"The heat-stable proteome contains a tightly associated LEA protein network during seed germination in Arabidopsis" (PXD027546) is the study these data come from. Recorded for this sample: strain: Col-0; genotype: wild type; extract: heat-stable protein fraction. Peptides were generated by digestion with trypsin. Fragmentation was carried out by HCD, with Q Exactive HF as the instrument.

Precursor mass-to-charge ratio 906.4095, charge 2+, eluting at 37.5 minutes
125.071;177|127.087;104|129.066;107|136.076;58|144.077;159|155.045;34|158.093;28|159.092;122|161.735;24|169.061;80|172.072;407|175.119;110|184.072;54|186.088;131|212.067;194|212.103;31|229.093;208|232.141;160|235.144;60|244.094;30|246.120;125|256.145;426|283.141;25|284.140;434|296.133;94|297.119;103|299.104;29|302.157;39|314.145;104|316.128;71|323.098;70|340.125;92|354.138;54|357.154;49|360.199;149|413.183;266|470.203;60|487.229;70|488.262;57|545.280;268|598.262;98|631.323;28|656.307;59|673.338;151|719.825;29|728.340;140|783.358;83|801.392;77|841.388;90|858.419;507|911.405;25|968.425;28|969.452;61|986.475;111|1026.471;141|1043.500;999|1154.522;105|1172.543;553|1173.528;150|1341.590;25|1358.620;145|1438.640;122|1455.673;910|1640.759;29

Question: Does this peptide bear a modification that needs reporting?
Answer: Yes. To report: carbamylation on the N-terminus.

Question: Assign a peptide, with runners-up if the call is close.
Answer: [+43.0058]-QGQPWEGQGQQGQQGR, 85%; else anything else, 15%

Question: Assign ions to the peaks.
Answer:
175.119,y1+
232.141,y2+
360.199,y3+
488.262,y4+
545.280,y5+
673.338,y6+
801.392,y7+
858.419,y8+
986.475,y9+
1043.500,y10+
1172.543,y11+
1358.620,y12+
1455.673,y13+
728.340,y13++
1640.759,y15+
172.072,b1+
229.093,b2+
357.154,b3+
158.093,y1-NH3+
656.307,y6-NH3+
841.388,y8-NH3+
969.452,y9-NH3+
1026.471,y10-NH3+
1154.522,y11-H2O+
1341.590,y12-NH3+
1438.640,y13-NH3+
719.825,y13-NH3++
783.358,y14-H2O++
212.067,b2-NH3+
340.125,b3-NH3+
144.077,a1+
186.088,int. GQ
256.145,int. PW-CO
283.141,int. GQP
284.140,int. PW
314.145,int. QGQ
316.128,int. WE
413.183,int. PWE
470.203,int. PWEG
598.262,int. PWEGQ
159.092,W immonium

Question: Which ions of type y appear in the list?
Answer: y1, y2, y3, y4, y5, y6, y7, y8, y9, y10, y11, y12, y13 and y15.

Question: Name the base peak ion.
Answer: What appears at m/z 1043.500 is y10+, namely the last 10 residues (GQGQQGQQGR), charge 1+.

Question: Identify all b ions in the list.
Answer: b1, b2 and b3.